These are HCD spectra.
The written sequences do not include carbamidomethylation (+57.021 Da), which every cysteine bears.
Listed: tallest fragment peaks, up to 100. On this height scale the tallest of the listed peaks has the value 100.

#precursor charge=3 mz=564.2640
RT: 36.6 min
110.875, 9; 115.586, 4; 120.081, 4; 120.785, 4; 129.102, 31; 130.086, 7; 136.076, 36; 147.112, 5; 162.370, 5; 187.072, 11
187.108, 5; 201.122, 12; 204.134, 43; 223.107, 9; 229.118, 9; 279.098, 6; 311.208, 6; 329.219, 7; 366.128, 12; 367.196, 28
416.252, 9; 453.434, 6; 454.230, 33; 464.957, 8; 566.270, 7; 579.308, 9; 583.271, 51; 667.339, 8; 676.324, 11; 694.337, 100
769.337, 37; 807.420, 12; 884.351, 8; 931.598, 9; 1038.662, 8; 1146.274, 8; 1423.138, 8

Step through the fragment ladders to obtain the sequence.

From precursor m/z 564.2640 and charge 3+, the neutral mass comes to 1689.770 Da.

Here is the y series, read from the C-terminus and starting from water plus a proton (19.018):
y1 147.112: +128.094 = K
y2 204.134: +57.022 = G
y3 367.196: +163.062 = Y
y4 454.230: +87.034 = S
y5 583.271: +129.041 = E
y? 769.337: +186.066 = tentatively W, or A + D, or E + G, order unknown
y? 884.351: +115.014 = D
The last y ion falls 806.43 short of MH+, which corresponds to a stretch of undetermined residues

b series, read from the N-terminus, beginning at a proton (1.007):
b? 329.219: +328.212 = a stretch of undetermined residues
b? 416.252: +87.033 = S
b? 579.308: +163.056 = Y
b? 694.337: +115.029 = D
b? 807.420: +113.083 = L/I

These steps get as far as [328.212 Da]SYDLD[186.066 Da]ESYGK, leaving the gaps open. Mass does not tell L from I, so L stands for either.

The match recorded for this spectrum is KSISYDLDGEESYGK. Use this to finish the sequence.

KSI weighs 328.211, for the gap of 328.212.
GE weighs 186.064, for the gap of 186.066.
The whole peptide comes to 1689.773 Da, against 1689.770 measured.

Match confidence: near certain, 99%
Peak assignments:
mz,ion
694.337,b(6)+
583.271,y(5)+
204.134,y(2)+
769.337,y(7)+
136.076,imm Y
454.230,y(4)+
129.102,y(1)-H2O+
367.196,y(3)+
366.128,internal SYD
807.420,b(7)+
201.122,internal SI
676.324,b(6)-H2O+
187.072,internal GE
416.252,b(4)+
579.308,b(5)+
229.118,internal DL
884.351,y(8)+
329.219,b(3)+
130.086,y(1)-NH3+
311.208,b(3)-H2O+
279.098,internal YD
187.108,y(2)-NH3+
147.112,y(1)+